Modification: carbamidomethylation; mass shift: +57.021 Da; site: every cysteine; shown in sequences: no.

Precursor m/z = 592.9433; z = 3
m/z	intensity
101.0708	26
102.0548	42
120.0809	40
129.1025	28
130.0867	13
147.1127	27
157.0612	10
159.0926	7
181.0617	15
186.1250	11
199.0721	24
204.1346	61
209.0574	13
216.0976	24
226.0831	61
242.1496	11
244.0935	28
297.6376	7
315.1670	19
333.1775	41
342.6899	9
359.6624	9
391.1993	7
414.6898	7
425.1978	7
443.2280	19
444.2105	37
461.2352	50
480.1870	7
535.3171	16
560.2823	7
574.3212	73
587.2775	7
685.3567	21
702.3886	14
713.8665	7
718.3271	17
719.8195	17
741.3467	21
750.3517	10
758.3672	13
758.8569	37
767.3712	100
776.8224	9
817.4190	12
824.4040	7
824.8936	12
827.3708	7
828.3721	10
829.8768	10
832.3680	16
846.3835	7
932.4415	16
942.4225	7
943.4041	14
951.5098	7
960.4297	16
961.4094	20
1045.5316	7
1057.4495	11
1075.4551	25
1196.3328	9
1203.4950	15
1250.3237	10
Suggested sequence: ENPRNFSDN[Deamidated]QLQEGK
P(correct): 90%
Also possible: ENPRN[Deamidated]FSDNQLQEGK [10%]
Mods: deamidation on N9
Formula: C73H113N23O29
Precursor error: +0.3 ppm
Share of listed intensity explained: 76%
Ions assigned (top candidate):
| m/z | ion |
|---|---|
| 101.07 | imm Q |
| 102.05 | a_1 |
| 120.08 | imm F |
| 129.10 | y_1-18 |
| 130.09 | y_1-17 |
| 147.11 | y_1 |
| 186.13 | y_2-18 |
| 204.13 | y_2 |
| 216.10 | a_2 |
| 226.08 | b_2-18 |
| 242.15 | internal QL |
| 244.09 | b_2 |
| 297.64 | b_5-17^2 |
| 315.17 | y_3-18 |
| 333.18 | y_3 |
| 342.69 | y_6-18^2 |
| 414.69 | b_7-17^2 |
| 443.23 | y_4-18 |
| 444.21 | y_4-17 |
| 461.24 | y_4 |
| 574.32 | y_5 |
| 587.28 | prec-17^3 |
| 685.36 | y_6-17 |
| 702.39 | y_6 |
| 758.37 | b_6 |
| 758.86 | y_13-17^2 |
| 767.37 | y_13^2 |
| 817.42 | y_7 |
| 824.40 | y_14^2 |
| 827.37 | b_7-18 |
| 828.37 | b_7-17 |
| 932.44 | y_8 |
| 942.42 | b_8-18 |
| 943.40 | b_8-17 |
| 960.43 | b_8 |
| 1057.45 | b_9-18 |
| 1075.46 | b_9 |
| 1203.50 | b_10 |

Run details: Material from Homo sapiens was analysed. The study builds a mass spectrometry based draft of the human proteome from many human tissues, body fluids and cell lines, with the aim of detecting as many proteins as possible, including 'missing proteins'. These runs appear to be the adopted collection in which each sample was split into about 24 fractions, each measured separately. Digestion protease: trypsin. For these spectra the fragmentation method was HCD.